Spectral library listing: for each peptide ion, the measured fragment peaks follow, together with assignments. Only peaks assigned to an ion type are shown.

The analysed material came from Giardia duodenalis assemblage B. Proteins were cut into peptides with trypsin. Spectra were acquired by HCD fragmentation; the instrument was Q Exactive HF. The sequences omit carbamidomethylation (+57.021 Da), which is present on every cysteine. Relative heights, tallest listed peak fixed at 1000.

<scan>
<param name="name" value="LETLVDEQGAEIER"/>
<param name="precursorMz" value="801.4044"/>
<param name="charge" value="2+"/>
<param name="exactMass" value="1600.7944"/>
<Mz>175.119 185.165 213.087 213.159 215.104 215.139 225.123 231.098 243.134 296.197 304.161 314.206 326.171 344.182 417.245 546.290 617.320 674.346 931.445 1046.474 1145.536 1258.626</Mz>
<rel_int>330 66 71 70 125 819 77 50 767 48 86 80 386 546 109 86 51 360 279 1000 662 172</rel_int>
<assignment>"y(1)" "int. LV-CO" "int. ET-H2O" "int. LV" "int. VD" "a(2)" "b(2)-H2O" "int. ET" "b(2)" "int. TLV-H2O" "y(2)" "int. TLV" "b(3)-H2O" "b(3)" "y(3)" "y(4)" "y(5)" "y(6)" "y(8)" "y(9)" "y(10)" "y(11)"</assignment>
</scan>
Assignment confidence: near certain

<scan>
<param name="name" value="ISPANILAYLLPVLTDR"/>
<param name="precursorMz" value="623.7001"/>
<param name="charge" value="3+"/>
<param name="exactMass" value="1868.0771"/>
<Mz>136.076 169.133 173.129 175.119 197.128 201.123 249.160 277.155 283.140 290.146 310.213 348.193 350.703 370.172 391.193 396.224 407.245 466.234 483.258 504.277 509.309 578.330 579.316 580.345 596.341 603.345 682.389 683.376 692.400 700.398 709.422 762.450 763.441 780.462 813.487 925.510 943.524 1039.582 1056.617 1089.629 1160.676 1273.759</Mz>
<rel_int>315 123 66 170 94 69 19 21 66 13 26 18 239 16 44 68 26 16 51 188 39 15 31 87 64 95 17 37 13 1000 25 15 36 103 132 19 99 13 29 37 52 13</rel_int>
<assignment>"immonium Y" "int. PV-CO" "a(2)" "y(1)" "int. PV" "b(2)" "int. YL-CO" "int. YL" "int. PAN" "y(2)" "int. LPV" "int. LAY" "y(6) 2+" "int. SPAN" "y(3)" "int. PANI" "y(7) 2+" "b(5)-NH3" "b(5)" "y(4)" "int. PANIL" "b(6)-H2O" "b(6)-NH3" "int. PANILA" "b(6)" "y(5)" "y(6)-H2O" "y(6)-NH3" "b(7)-NH3" "y(6)" "b(7)" "b(8)-H2O" "b(8)-NH3" "b(8)" "y(7)" "b(9)-H2O" "b(9)" "b(10)-NH3" "b(10)" "y(9)" "y(10)" "y(11)"</assignment>
</scan>
Assignment confidence: near certain

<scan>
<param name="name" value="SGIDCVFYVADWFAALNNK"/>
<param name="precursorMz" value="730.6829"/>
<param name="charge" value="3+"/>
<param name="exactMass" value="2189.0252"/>
<Mz>159.091 185.127 201.122 228.134 229.119 261.156 276.064 286.139 299.172 302.111 358.173 375.134 375.197 488.281 559.322 630.358 632.268 777.426 779.342 942.393 1078.526 1227.530</Mz>
<rel_int>1000 79 175 134 130 221 65 99 83 115 95 90 301 206 315 572 145 310 160 202 127 104</rel_int>
<assignment>"immonium W" "int. AL" "int. ID-CO" "int. LN" "int. ID" "y(2)" "int. DC" "int. GID" "int. ALN" "int. DW" "y(3)-NH3" "int. DCV" "y(3)" "y(4)" "y(5)" "y(6)" "b(6)" "y(7)" "b(7)" "b(8)" "y(9)" "b(11)"</assignment>
</scan>
Assignment confidence: near certain

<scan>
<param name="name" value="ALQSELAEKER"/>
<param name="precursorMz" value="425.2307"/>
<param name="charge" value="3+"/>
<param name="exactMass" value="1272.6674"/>
<Mz>101.071 102.055 112.087 157.134 175.119 185.128 189.087 198.088 199.072 216.098 217.083 242.150 304.162 316.671 373.215 428.730 432.257 481.251 536.274 536.769 545.282 561.299 632.335 745.422 874.465 961.498</Mz>
<rel_int>255 97 45 1000 250 223 78 72 66 52 146 51 83 73 183 58 160 249 427 627 116 220 459 204 128 94</rel_int>
<assignment>"immonium Q" "immonium E" "immonium R-NH3" "a(2)" "y(1)" "b(2)" "int. SE-CO" "int. QS-H2O" "int. SE-H2O" "int. QS" "int. SE" "int. LQ" "y(2)" "y(5) 2+" "y(6) 2+" "y(7)-H2O 2+" "y(3)" "y(8) 2+" "y(9)-H2O 2+" "y(9)-NH3 2+" "y(9) 2+" "y(4)" "y(5)" "y(6)" "y(7)" "y(8)"</assignment>
</scan>
Assignment confidence: near certain

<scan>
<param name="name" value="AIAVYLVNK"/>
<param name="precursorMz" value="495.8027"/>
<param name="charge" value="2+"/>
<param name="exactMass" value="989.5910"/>
<Mz>72.082 84.081 86.097 129.102 130.086 136.076 147.113 157.133 185.128 244.130 249.160 256.164 261.156 277.156 310.177 334.175 360.225 447.260 473.310 636.367 735.442 806.474</Mz>
<rel_int>188 93 1000 209 31 222 84 425 195 35 50 84 214 42 86 65 52 50 30 60 32 93</rel_int>
<assignment>"immonium V" "immonium K-NH3" "immonium L/I" "y(1)-H2O" "y(1)-NH3" "immonium Y" "y(1)" "a(2)" "b(2)" "y(2)-NH3" "int. YL-CO" "b(3)" "y(2)" "int. YL" "y(5)-NH3 2+" "int. AVY" "y(3)" "int. IAVY" "y(4)" "y(5)" "y(6)" "y(7)"</assignment>
</scan>
Assignment confidence: near certain